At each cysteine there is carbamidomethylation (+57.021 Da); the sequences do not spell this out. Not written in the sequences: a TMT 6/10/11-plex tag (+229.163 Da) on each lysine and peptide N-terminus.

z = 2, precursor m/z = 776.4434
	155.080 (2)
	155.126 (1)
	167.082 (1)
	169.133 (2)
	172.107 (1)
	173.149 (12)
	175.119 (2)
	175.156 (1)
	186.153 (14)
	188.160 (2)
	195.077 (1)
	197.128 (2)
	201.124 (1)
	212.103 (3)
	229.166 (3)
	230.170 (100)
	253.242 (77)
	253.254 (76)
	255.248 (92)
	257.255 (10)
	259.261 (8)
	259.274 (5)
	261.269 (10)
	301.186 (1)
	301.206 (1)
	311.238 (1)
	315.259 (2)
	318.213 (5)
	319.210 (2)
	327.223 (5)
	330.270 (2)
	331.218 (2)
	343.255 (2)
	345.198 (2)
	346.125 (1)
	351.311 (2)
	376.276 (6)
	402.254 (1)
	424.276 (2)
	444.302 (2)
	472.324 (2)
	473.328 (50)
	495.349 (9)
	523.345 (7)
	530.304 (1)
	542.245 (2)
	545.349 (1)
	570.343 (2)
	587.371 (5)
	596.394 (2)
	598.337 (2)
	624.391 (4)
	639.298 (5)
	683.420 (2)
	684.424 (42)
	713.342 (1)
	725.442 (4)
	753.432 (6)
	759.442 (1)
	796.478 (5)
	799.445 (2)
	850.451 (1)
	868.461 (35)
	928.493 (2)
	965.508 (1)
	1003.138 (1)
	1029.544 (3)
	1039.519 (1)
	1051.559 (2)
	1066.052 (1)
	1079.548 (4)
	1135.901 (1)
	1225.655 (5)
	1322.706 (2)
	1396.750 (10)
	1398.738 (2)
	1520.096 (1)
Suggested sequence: PPVTEDPNPK - high, 99%
Chemical formula: C64[13C]8H116N14[15N]2O21
Calculated monoisotopic mass: 1550.8710 Da
Error: +0.8 ppm
Share of listed intensity explained: 44%
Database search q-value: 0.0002
Order not fixed by the main ion series: none
Matched peaks:
- cleaved tag, 230.170
- b1, 327.223
- int(TED), 346.125
- y1, 376.276
- b2, 424.276
- y2, 473.328
- a3, 495.349
- b3, 523.345
- int(PVTED), 542.245
- y3-NH3, 570.343
- y3, 587.371
- a4, 596.394
- b4, 624.391
- int(PVTEDP), 639.298
- y4, 684.424
- a5, 725.442
- b5, 753.432
- y5, 799.445
- b6-H2O, 850.451
- b6, 868.461
- y6, 928.493
- b7, 965.508
- y7, 1029.544
- a8, 1051.559
- b8, 1079.548
- y9, 1225.655

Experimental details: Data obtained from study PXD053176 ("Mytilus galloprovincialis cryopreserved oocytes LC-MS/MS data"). Source organism: Mytilus galloprovincialis. The sample: material: oocytes; multiplexed conditions: seawater control, DMSO 1.5 M, ethylene glycol 1.5 M, each cryoprotectant with flash freezing or monitored slow freezing; fraction: 3. Digestion enzyme: trypsin. The experiment used LTQ Orbitrap Elite as its mass spectrometer.